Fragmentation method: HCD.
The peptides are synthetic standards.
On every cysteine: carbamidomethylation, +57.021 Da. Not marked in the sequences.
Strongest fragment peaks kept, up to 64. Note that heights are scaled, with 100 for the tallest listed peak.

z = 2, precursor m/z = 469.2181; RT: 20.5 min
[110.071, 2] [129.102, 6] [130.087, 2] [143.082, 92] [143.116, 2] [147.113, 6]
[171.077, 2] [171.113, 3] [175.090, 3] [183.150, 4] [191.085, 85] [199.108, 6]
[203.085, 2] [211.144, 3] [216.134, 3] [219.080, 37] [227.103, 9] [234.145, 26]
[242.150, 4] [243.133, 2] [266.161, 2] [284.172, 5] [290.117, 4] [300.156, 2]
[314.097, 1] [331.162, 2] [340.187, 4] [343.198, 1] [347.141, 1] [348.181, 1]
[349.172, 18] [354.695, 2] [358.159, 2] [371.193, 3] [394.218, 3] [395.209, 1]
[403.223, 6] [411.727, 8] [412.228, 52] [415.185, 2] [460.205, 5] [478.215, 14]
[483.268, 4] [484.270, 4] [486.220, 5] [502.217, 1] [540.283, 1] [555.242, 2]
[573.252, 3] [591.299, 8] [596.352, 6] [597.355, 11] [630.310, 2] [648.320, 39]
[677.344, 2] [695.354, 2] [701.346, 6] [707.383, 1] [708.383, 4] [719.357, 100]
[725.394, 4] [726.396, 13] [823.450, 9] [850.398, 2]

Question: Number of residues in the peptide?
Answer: It has 9 residues.

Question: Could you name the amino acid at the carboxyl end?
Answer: It is lysine (K).

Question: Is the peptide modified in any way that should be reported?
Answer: No, nothing to report.

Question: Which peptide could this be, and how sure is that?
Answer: {"SMAGLEDSK": "99%"}

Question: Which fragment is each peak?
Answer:
| m/z | ion |
|---|---|
| 147.113 | y(1) +K |
| 234.145 | y(2) +S |
| 349.172 | y(3) +D |
| 478.215 | y(4) +E |
| 591.299 | y(5) +L |
| 648.320 | y(6) +G |
| 719.357 | y(7) +A |
| 850.398 | y(8) +M |
| 219.080 | b(2) +SM |
| 290.117 | b(3) +A |
| 347.141 | b(4) +G |
| 129.102 | y(1)-18 |
| 130.087 | y(1)-17 |
| 216.134 | y(2)-18 |
| 331.162 | y(3)-18 |
| 460.205 | y(4)-18 |
| 630.310 | y(6)-18 |
| 701.346 | y(7)-18 |
| 191.085 | a(2) |
| 143.116 | internal-GL-28 |
| 171.113 | internal-GL |
| 175.090 | internal-MA-28 |
| 203.085 | internal-MA |
| 242.150 | internal-AGL |
| 243.133 | internal-LE |
| 300.156 | internal-GLE |
| 358.159 | internal-LED |
| 371.193 | internal-AGLE |
| 415.185 | internal-GLED |

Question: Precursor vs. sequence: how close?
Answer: Expected m/z 469.2184; deviation -0.6 ppm.